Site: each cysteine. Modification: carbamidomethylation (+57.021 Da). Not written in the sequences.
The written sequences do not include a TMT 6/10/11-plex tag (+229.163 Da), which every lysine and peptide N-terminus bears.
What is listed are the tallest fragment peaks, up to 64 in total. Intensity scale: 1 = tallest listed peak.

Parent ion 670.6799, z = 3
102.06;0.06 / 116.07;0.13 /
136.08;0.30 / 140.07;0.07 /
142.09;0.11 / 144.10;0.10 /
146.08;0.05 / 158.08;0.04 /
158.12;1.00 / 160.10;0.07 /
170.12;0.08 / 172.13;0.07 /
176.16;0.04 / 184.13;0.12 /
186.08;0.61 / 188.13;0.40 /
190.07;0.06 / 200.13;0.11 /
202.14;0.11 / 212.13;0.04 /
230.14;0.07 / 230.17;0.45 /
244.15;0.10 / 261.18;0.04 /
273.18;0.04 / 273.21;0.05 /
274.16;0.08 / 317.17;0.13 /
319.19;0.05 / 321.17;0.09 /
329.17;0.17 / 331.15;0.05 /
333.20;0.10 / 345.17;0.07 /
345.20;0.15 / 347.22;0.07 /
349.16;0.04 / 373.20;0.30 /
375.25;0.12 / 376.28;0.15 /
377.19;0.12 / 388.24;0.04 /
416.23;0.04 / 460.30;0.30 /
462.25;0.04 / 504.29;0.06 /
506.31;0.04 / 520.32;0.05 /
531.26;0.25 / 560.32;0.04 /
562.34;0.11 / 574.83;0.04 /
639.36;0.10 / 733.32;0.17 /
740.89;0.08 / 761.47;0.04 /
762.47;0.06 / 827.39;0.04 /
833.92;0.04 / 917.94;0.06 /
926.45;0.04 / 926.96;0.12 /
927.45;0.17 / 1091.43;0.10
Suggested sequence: DADSDENDKGEK (confident)
Modified residues: only the fixed ones; Formula: C74[13C]12H139N18[15N]3O33; Monoisotopic mass: 2009.0158 Da; Mass error: +1.0 ppm; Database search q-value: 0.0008; Protein: Pumilio homolog 1 (Pum1, Q80U78); Residues: 244-255; Organism: Mus musculus
Fragment matches: {"376.28": "y1", "562.34": "y3", "460.30": "y4++", "574.83": "y6++", "639.36": "y7++", "345.20": "b1", "416.23": "b2", "531.26": "b3", "733.32": "b5", "1091.43": "b8", "244.15": "y2-H2O++", "388.24": "a2", "102.06": "imm. E", "230.17": "cleaved tag"}

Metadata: The biological material was derived from Mus musculus. Sample conditions: strain: C57BL/6 background; material: tibialis anterior muscle; health: mixed: healthy and Duchenne muscular dystrophy models; time: 80 weeks of age; multiplexed genotypes: wild type, mdx, mdx52 (3 mice each); fraction: IEF fraction 15. For digestion, trypsin was used. Run on Q Exactive, fragmented with HCD.